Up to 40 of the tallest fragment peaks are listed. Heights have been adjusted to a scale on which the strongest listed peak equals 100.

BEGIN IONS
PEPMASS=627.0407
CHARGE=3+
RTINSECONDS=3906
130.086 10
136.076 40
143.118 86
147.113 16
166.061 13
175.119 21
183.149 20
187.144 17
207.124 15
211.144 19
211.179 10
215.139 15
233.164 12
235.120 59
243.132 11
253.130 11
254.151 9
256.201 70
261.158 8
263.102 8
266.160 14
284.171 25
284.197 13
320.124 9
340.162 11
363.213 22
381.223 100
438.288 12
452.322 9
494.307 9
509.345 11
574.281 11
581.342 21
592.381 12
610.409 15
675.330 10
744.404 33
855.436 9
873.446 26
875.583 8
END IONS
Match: [Carbamidomethyl]-LIKPLLGTLEYSLPHK, leaning
Observed mass: 1878.100 Da
Matched peaks:
ion	m/z
y1	147.113
y2	284.171
y3	381.223
y4	494.307
y5	581.342
y6	744.404
y7	873.446
b2	284.197
b4	509.345
y1-17	130.086
y2-18	266.160
y3-18	363.213
y7-18	855.436
b8-18^2+	438.288
a1	143.118
a2	256.201
internal-PL-28	183.149
internal-TL-28	187.144
internal-PH-28	207.124
internal-PL	211.144
internal-TL	215.139
internal-PH	235.120
internal-LE	243.132
internal-IKPL	452.322
immonium Y	136.076

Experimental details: The sample was prepared from Escherichia coli. Protease: trypsin. Instrument used: Q Exactive. Fragmentation used: HCD.